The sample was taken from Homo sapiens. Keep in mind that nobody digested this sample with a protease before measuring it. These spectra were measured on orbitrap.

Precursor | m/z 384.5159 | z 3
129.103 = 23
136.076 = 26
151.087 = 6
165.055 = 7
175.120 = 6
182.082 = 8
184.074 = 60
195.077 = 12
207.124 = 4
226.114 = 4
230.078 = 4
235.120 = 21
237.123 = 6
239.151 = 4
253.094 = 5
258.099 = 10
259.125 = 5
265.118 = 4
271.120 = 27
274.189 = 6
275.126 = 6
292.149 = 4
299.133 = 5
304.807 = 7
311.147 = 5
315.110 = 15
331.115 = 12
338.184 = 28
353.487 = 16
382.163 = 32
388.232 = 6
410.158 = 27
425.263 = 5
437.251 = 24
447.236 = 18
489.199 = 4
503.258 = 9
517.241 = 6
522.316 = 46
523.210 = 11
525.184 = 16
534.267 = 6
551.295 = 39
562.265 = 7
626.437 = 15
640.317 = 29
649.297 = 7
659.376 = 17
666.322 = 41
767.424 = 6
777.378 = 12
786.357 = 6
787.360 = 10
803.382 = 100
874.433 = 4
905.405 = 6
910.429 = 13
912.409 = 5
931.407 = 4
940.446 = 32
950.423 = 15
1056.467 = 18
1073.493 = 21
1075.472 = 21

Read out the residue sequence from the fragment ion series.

The precursor at m/z 384.5159 with charge 3+ has a neutral mass of 1150.526 Da.

y ladder, read from the C-terminal end, beginning with water plus a proton (19.018):
y1 182.082: +163.064 = Y
y2 338.184: +156.102 = R
y3 437.251: +99.067 = V
y4 551.295: +114.044 = N
y5 666.322: +115.027 = D
y6 803.382: +137.060 = H
y7 940.446: +137.064 = H
From the final y ion to the full peptide (MH+): 211.09 = possibly N + P (order not shown)

Sequence with mass gaps: (211.09 Da)HHDNVRY.

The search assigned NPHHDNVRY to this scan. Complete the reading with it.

211.09 = NP (calculated 211.096)
Total: 1150.527 Da calculated, 1150.526 Da from the precursor.

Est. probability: 99%
Assignments: 136.076 [imm. Y]; 182.082 [y1]; 195.077 [b2-NH3]; 338.184 [y2]; 437.251 [y3]; 534.267 [y4-NH3]; 551.295 [y4]; 649.297 [y5-NH3]; 666.322 [y5]; 786.357 [y6-NH3]; 803.382 [y6]; 940.446 [y7]